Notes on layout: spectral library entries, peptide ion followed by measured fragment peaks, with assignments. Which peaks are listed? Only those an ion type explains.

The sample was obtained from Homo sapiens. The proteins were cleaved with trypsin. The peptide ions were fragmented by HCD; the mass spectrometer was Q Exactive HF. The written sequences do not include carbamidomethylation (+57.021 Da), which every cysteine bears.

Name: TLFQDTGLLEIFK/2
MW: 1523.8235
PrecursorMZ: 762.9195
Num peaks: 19
120.081 80 imm. F
129.102 16 y1-H2O+
130.086 11 y1-NH3+
147.113 12 y1+
187.144 100 a2+
215.139 52 b2+
243.134 6 int. LE
276.135 26 int. FQ
294.180 11 y2+
356.219 8 int. LLE
385.247 6 int. TGLL
391.164 9 int. FQD
407.267 7 y3+
536.310 11 y4+
649.389 9 y5+
920.547 17 y8+
1035.569 40 y9+
1163.632 11 y10+
1310.702 14 y11+
How sure: 99%

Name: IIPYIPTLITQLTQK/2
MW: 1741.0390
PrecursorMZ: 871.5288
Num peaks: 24
136.076 5 imm. Y
199.180 24 a2+
227.176 6 b2+
312.191 6 int. IPT
343.197 3 int. ITQ
374.207 33 int. IPY
425.276 8 int. IPTL
459.299 3 a4+
487.291 12 b4+
489.304 6 y4+
526.326 3 int. PTLIT
571.843 3 y10++
617.362 5 y5+
628.388 3 y11++
628.888 4 y11++ isotope
654.382 10 int. PTLITQ
718.407 13 y6+
831.495 9 y7+
944.580 7 y8+
1045.623 5 y9+
1124.670 9 y10-H2O+
1142.678 100 y10+
1255.769 8 y11+
1515.882 5 y13+
How sure: 99%